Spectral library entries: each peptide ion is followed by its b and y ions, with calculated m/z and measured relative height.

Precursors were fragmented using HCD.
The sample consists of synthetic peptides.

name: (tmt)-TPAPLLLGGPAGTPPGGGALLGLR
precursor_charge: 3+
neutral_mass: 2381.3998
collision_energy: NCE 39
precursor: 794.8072
masses: [175.119,331.218,345.224,455.777,458.309,499.308,504.303,571.393,596.361,642.430,699.451,709.445,756.473,813.494,822.529,910.547,935.613,992.634,1007.600,1049.656,1108.647,1165.669,1236.706,1333.759,1447.802]
heights: [20.0,24.0,5.0,30.0,5.0,37.0,50.0,4.0,4.0,2.0,3.0,63.0,6.0,21.0,59.0,49.0,26.0,20.0,100.0,34.0,5.0,12.0,2.0,7.0,4.0]
ann: ["y1","b1","y3","y10(2+)","y4","b3","y11(2+)","y5","b4","y6","y7","b5","y8","y9","b6","y10","b7","b8","y11","b9","y12","y13","y14","y15","y17"]

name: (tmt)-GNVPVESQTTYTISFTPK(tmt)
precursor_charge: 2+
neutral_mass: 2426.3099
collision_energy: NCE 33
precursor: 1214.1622
masses: [287.192,376.276,401.235,473.328,500.303,574.376,696.424,721.445,808.477,825.467,912.499,921.561,1022.608,1040.557,1141.605,1185.672,1242.653,1286.719,1387.767,1405.716,1506.764,1602.858,1619.848,1928.021]
heights: [2.6,13.2,26.3,100.0,63.1,23.7,13.2,10.5,26.3,21.1,7.9,7.9,10.5,10.5,5.3,5.3,5.3,2.6,5.3,5.3,2.6,2.6,2.6,5.3]
ann: ["b1","y1","b2","y2","b3","y3","b5","y4","y5","b6","b7","y6","y7","b8","b9","y8","b10","y9","y10","b11","b12","y12","b13","y15"]

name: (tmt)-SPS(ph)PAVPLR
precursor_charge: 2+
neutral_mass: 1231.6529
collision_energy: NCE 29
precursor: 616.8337
masses: [175.119,317.202,385.256,414.255,458.736,581.253,652.414,749.343,848.412,916.465,1058.548]
heights: [27.0,44.0,51.0,2.0,2.0,10.0,100.0,6.0,18.0,5.0,4.0]
ann: ["y1","b1","y3","b2","y8(2+)","b3","y6","b5","b6","y8","b8"]

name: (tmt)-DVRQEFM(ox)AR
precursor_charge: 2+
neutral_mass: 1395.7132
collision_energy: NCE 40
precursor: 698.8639
masses: [175.119,246.156,345.197,364.716,429.238,444.266,502.772,526.769,540.260,600.367,728.425,797.361,857.468,1004.536]
heights: [100.0,27.6,58.6,3.4,20.7,13.8,10.3,37.9,3.4,13.8,3.4,6.9,20.7,6.9]
ann: ["y1","y2","b1","b4(2+)","b5(2+)","b2","b6(2+)","y8(2+)","y4","b3","b4","y6","b5","b6"]